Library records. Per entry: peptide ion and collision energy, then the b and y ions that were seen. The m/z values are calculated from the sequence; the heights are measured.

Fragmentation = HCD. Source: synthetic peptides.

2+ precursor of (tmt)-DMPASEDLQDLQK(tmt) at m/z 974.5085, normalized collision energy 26
345.1971|679 <b1>, 376.2757|450 <y1>, 476.2376|999 <b2>, 487.2976|10 <y6++>, 504.3343|260 <y2>, 573.2904|60 <b3>,
617.4184|979 <y3>, 644.3275|180 <b4>, 731.3596|100 <b5>, 732.4453|190 <y4>, 736.8933|170 <y11++>, 802.4136|110 <y12++>,
860.4022|130 <b6>, 860.5039|70 <y5>, 973.5880|559 <y6>, 975.4291|639 <b7>, 1088.6149|190 <y7>, 1216.5718|120 <b9>,
1304.6896|140 <y9>, 1331.5986|629 <b10>, 1375.7267|70 <y10>, 1444.6827|120 <b11>, 1472.7794|679 <y11>, 1572.7413|150 <b12>,
1603.8199|230 <y12>

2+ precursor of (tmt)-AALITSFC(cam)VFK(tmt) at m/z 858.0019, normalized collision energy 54
301.2073|869 <b1>, 372.2444|999 <b2>, 376.2757|110 <y1>, 485.3285|400 <b3>, 523.3442|50 <y2>, 598.4125|80 <b4>,
699.4603|30 <b5>

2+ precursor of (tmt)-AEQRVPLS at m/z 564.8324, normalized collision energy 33
301.2073|138 <b1>, 316.1867|707 <y3>, 357.7084|907 <b4++>, 407.2426|538 <b5++>, 415.2551|138 <y4>, 430.2499|661 <b2>,
455.7690|169 <b6++>, 512.3110|999 <b7++>, 699.4148|553 <y6>, 813.4780|92 <b5>, 828.4574|138 <y7>

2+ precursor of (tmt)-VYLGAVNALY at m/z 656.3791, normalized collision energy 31
182.0812|100 <y1>, 295.1652|110 <y2>, 329.2386|20 <b1>, 492.3019|40 <b2>, 605.3860|90 <b3>, 662.4075|200 <b4>,
733.4446|999 <b5>, 820.4564|40 <y8>, 832.5130|440 <b6>, 946.5559|290 <b7>, 1017.5930|430 <b8>, 1130.6771|20 <b9>

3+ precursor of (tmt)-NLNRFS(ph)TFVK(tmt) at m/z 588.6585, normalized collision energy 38
344.2131|200 <b1>, 364.2242|619 <b4++>, 376.2757|999 <y1>, 437.7585|140 <b5++>, 457.2972|190 <b2>, 475.3441|649 <y2>,
571.3401|190 <b3>, 622.4125|390 <y3>, 723.4603|310 <y4>, 874.5096|40 <b5>

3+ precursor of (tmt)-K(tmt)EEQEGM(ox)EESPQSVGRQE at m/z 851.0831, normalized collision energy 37
148.0604|20 <y1>, 276.1190|100 <y2>, 294.2177|110 <b1++>, 358.7390|380 <b2++>, 402.2039|10 <y7++>, 423.2603|729 <b3++>,
432.2201|80 <y3>, 450.7303|290 <y8++>, 487.2896|629 <b4++>, 489.2416|569 <y4>, 494.2463|40 <y9++>, 551.8109|999 <b5++>,
580.3216|929 <b6++>, 587.4281|130 <b1>, 588.3100|240 <y5>, 653.8393|210 <b7++>, 675.3420|559 <y6>, 716.4707|90 <b2>,
718.3606|220 <b8++>, 782.8819|280 <b9++>, 803.4006|220 <y7>, 826.3979|210 <b10++>, 845.5133|60 <b3>, 900.4534|949 <y8>,
938.9536|30 <b12++>, 982.4696|20 <b13++>, 987.4854|549 <y9>, 1102.6145|110 <b5>, 1116.5280|270 <y10>, 1159.6359|70 <b6>,
1245.5706|170 <y11>

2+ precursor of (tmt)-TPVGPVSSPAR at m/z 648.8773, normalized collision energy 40
175.1190|509 <y1>, 331.2179|999 <b1>, 343.2088|220 <y3>, 430.2408|110 <y4>, 483.7720|30 <y10++>, 517.2729|130 <y5>,
527.3391|210 <b3>, 584.3605|440 <b4>, 616.3413|40 <y6>, 681.4133|30 <b5>, 713.3940|150 <y7>, 770.4155|360 <y8>,
780.4817|100 <b6>, 867.5137|40 <b7>, 869.4839|110 <y9>, 954.5458|50 <b8>, 966.5367|919 <y10>

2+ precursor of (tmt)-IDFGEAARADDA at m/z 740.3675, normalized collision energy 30
205.0819|30 <y2>, 343.2543|120 <b1>, 458.2812|380 <b2>, 545.2982|110 <b8++>, 580.8167|30 <b9++>, 605.3496|40 <b3>,
618.2842|20 <y6>, 638.3302|529 <b10++>, 662.3711|20 <b4>, 689.3213|80 <y7>, 695.8436|999 <b11++>, 791.4137|130 <b5>,
818.3639|20 <y8>, 862.4508|70 <b6>, 875.3854|40 <y9>, 1022.4537|190 <y10>, 1137.4807|90 <y11>

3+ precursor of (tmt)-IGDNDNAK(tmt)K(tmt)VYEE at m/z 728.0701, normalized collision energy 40
148.0604|20 <y1>, 277.1030|20 <y2>, 343.2543|579 <b1>, 400.2757|150 <b2>, 440.1664|20 <y3>, 515.3027|999 <b3>,
627.3789|90 <y6++>, 629.3456|110 <b4>, 643.8589|170 <b8++>, 662.8975|100 <y7++>, 719.9189|470 <y8++>, 744.3726|599 <b5>,
777.4324|40 <y9++>, 822.4879|20 <b9++>, 834.4539|210 <y10++>, 858.4155|100 <b6>, 891.9673|30 <y11++>, 896.4927|160 <y5>,
920.4781|190 <y12++>, 929.4526|80 <b7>, 1253.7506|20 <y6>

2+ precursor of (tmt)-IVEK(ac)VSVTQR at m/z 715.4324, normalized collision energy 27
175.1190|440 <y1>, 303.1775|70 <y2>, 343.2543|999 <b1>, 404.2252|130 <y3>, 420.7733|60 <b5++>, 442.3227|390 <b2>,
464.2893|60 <b6++>, 503.2936|60 <y4>, 564.3473|70 <b8++>, 571.3653|300 <b3>, 590.3256|240 <y5>, 689.3940|200 <y6>,
741.4708|310 <b4>, 840.5392|270 <b5>, 859.4996|240 <y7>, 927.5712|160 <b6>, 988.5422|220 <y8>, 1026.6396|100 <b7>,
1087.6106|559 <y9>, 1127.6874|70 <b8>, 1255.7460|60 <b9>

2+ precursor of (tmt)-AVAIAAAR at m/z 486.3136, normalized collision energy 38
175.1190|999 <y1>, 246.1561|60 <y2>, 301.2073|390 <b1>, 317.1932|80 <y3>, 388.2303|100 <y4>, 400.2757|300 <b2>,
471.3128|579 <b3>, 501.3144|90 <y5>, 572.3515|240 <y6>, 584.3969|559 <b4>, 655.4340|669 <b5>, 671.4199|260 <y7>,
726.4711|360 <b6>, 797.5082|130 <b7>

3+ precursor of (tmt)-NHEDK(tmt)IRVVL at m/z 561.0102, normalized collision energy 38
132.1019|90 <y1>, 231.1703|130 <y2>, 241.1397|70 <b2++>, 305.6609|90 <b3++>, 344.2131|310 <b1>, 363.1744|150 <b4++>,
478.8445|999 <y6++>, 481.2720|240 <b2>, 486.3398|80 <y4>, 536.3580|320 <y7++>, 541.8034|190 <b5++>, 598.3454|210 <b6++>,
599.4239|60 <y5>, 600.8793|140 <y8++>, 610.3146|170 <b3>, 669.4088|340 <y9++>, 725.3416|529 <b4>